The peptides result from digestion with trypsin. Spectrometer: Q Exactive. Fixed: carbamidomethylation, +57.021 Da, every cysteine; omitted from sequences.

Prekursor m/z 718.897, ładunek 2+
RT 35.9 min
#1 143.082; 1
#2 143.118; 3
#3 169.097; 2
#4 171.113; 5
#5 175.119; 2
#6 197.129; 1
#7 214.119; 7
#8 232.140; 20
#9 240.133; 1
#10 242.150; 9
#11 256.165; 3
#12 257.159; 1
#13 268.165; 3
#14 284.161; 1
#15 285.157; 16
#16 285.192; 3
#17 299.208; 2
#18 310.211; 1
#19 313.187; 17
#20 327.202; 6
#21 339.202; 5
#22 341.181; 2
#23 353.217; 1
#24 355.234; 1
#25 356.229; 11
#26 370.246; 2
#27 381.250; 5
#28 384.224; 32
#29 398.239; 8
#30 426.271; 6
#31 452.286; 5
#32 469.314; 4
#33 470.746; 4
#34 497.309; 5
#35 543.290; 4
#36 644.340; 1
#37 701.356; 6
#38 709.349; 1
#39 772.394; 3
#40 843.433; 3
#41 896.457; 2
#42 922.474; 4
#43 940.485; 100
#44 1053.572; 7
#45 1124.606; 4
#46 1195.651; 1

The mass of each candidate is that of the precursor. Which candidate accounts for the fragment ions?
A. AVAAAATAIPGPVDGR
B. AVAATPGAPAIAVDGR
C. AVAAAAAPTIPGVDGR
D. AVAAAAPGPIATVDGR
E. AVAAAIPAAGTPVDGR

Answer: E
Ion matches (b and y): 10 for A, 7 for B, 9 for C, 9 for D and 17 for E.

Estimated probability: 99%
Fragment annotation: internal AA (143.082); a2 (143.118); internal PA (169.097); b2 (171.113); y1 (175.119); internal PV (197.129); internal AAA (214.119); y2 (232.140); internal PAA (240.133); b3 (242.150); internal AAI (256.165); a4 (285.192); b4 (313.187); internal AAAI (327.202); internal AAIP (353.217); a5 (356.229); b5 (384.224); a6 (469.314); y10^2 (470.746); b6 (497.309); y5 (543.290); y6 (644.340); y7 (701.356); y8 (772.394); y9 (843.433); y10-H2O (922.474); y10 (940.485); y11 (1053.572); y12 (1124.606); y13 (1195.651)